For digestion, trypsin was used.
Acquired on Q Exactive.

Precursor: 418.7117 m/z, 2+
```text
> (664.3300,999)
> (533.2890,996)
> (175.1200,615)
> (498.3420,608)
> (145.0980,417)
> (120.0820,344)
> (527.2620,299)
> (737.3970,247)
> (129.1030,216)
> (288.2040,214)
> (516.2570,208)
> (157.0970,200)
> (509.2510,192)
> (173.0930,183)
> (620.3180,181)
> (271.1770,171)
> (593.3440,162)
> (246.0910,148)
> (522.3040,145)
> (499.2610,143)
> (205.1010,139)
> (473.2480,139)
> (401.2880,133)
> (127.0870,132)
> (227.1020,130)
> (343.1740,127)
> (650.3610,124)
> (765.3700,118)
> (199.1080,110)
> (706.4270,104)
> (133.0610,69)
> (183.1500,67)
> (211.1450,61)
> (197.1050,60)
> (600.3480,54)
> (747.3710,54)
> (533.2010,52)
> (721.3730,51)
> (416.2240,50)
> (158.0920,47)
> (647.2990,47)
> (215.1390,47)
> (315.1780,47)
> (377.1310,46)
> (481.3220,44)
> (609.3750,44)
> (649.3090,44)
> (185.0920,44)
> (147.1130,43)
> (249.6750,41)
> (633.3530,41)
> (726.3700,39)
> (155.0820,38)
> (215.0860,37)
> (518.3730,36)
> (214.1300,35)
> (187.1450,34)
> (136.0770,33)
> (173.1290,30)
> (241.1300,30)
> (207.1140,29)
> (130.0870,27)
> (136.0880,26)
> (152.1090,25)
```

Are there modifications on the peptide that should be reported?
Nope.

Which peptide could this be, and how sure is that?
ATMNMLR, probability 0.99

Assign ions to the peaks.
a2: 145.0980
b2-H2O: 155.0820
y1-NH3: 158.0920
b2: 173.0930
y1: 175.1200
MN internal: 246.0910
y2-NH3: 271.1770
y2: 288.2040
MNM internal: 377.1310
y4-NH3: 516.2570
y4: 533.2890
y5-NH3: 647.2990
y5: 664.3300
y6-H2O: 747.3710

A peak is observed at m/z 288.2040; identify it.
At m/z 288.2040 the ion is y2, which denotes the last 2 residues (LR), charge 1+.

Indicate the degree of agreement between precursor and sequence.
Calculated m/z: 418.7095; error: +5.3 ppm.